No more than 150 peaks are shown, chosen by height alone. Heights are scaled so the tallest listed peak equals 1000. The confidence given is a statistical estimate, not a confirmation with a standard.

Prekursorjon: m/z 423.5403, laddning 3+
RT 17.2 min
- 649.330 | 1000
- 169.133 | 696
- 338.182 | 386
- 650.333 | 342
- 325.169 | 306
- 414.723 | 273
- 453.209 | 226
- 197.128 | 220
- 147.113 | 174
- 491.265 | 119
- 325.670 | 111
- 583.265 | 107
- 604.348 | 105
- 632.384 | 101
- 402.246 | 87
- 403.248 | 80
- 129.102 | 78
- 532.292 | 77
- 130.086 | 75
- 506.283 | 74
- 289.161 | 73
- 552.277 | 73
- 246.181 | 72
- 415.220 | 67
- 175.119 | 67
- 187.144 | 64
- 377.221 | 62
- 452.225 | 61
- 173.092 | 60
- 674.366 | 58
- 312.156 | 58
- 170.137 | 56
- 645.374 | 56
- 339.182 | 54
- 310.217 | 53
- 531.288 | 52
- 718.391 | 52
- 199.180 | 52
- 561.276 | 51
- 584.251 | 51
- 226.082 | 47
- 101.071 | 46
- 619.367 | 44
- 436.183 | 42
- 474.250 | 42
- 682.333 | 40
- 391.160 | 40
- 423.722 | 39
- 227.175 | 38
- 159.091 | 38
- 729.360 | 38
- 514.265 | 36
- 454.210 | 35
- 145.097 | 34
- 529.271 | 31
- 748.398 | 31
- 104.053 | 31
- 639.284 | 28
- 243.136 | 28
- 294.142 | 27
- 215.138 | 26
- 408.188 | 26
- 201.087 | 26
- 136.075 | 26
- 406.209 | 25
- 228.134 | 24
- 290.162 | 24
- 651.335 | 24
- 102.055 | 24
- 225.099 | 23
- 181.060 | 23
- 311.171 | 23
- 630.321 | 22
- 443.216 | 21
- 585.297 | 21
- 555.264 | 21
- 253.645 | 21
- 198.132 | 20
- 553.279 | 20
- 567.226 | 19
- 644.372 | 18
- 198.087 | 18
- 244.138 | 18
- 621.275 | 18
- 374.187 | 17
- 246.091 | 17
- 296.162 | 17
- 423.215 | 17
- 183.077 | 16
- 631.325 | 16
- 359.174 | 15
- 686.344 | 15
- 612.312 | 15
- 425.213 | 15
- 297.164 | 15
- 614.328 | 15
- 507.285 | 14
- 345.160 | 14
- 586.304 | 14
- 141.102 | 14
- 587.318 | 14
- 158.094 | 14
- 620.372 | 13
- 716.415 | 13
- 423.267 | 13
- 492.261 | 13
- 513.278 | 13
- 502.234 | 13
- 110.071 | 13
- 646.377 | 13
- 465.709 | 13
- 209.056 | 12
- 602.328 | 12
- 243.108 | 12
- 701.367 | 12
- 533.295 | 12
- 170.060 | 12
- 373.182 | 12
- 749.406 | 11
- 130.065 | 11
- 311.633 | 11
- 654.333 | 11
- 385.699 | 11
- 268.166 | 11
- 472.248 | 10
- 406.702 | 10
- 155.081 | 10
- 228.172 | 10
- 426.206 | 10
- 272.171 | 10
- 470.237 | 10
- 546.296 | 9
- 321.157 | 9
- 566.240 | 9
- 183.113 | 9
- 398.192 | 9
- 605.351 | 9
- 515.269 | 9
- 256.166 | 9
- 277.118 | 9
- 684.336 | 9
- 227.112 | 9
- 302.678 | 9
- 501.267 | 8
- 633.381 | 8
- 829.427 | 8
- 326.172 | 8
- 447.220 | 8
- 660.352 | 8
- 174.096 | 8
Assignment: SREVGTWYDR - 85%
Formula: C55H81N17O18
Error: +3.6 ppm
Explained intensity: 8%
Protein: Non-specific serine/threonine protein kinase (Amuc_1769, B2UMN1)
Location: 216-225
Organism: Akkermansia muciniphila
Observed mass: 1267.599 Da
Ions assigned: 175.119 = y1 | 453.209 = y3 | 639.284 = y4 | 373.182 = b3 | 472.248 = b4 | 529.271 = b5 | 630.321 = b6 | 158.094 = y1-NH3 | 436.183 = y3-NH3 | 621.275 = y4-H2O | 311.633 = y4-NH3++ | 227.112 = b2-NH3 | 612.312 = b6-H2O | 602.328 = a6 | 102.055 = Imm-E | 136.075 = Imm-Y | 159.091 = Imm-W | 454.210 = y3 M+1 | 631.325 = b6 M+1

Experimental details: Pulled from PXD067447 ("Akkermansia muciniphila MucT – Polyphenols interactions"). The sample under study is from Akkermansia muciniphila ATCC BAA-835. Experimental condition: strain: MucT (ATCC BAA-835); material: cells; medium: basal medium; treatment: vehicle control; time: 12 h. Proteolytic enzyme: trypsin. Data were collected with HCD fragmentation on Orbitrap Exploris 480.